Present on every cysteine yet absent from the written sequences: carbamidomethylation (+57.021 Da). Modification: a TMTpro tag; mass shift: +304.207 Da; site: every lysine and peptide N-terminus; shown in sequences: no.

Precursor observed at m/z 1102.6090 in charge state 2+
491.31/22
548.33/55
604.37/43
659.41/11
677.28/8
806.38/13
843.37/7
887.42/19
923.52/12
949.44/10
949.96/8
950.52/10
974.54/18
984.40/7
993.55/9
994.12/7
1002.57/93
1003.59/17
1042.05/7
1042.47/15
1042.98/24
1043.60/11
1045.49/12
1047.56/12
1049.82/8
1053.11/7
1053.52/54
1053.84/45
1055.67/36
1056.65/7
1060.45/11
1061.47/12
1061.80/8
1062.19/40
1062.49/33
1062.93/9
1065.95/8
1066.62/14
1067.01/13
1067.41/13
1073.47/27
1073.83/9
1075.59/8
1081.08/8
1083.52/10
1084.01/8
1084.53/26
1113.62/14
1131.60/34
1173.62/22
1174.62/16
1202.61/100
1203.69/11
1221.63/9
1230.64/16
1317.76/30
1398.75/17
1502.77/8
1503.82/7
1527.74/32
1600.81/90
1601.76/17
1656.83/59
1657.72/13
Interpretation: GELPWSVEPVEEPK
Chance of being right: 99%
Modifications: only the fixed ones
Formula: C89[13C]14H160N18[15N]4O30
Theoretical neutral mass: 2203.2022 Da
Bonds covered: 9 of 13
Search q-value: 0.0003
Taxon: Streptomyces formicae
Neutral mass: 2203.203 Da
Fragment assignments:
548.33 → y(2)+
677.28 → y(3)+
806.38 → y(4)+
1002.57 → y(6)+
1131.60 → y(7)+
1230.64 → y(8)+
1317.76 → y(9)+
1600.81 → y(11)+
491.31 → b(2)+
604.37 → b(3)+
887.42 → b(5)+
974.54 → b(6)+
1073.47 → b(7)+
1202.61 → b(8)+
1398.75 → b(10)+
1527.74 → b(11)+
1656.83 → b(12)+
984.40 → y(6)-H2O+
1113.62 → y(7)-H2O+
659.41 → y(3)-H2O+ or y(9)++
1003.59 → y(6)+ isotope
1203.69 → b(8)+ isotope
1601.76 → y(11)+ isotope
1657.72 → b(12)+ isotope

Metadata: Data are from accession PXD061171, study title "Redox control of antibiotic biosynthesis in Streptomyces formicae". The specimen is from Streptomyces formicae. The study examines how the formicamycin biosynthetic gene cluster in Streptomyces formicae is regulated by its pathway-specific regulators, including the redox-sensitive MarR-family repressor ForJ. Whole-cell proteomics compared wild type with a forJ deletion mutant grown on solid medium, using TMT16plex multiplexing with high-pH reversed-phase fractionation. The sample: material: whole-cell biomass; medium: SFM agar; time: 5 days growth. The peptides come from proteins digested with trypsin. Recorded with CID fragmentation (instrument: Orbitrap Eclipse). The fragment scans are low resolution (about ±0.5 m/z).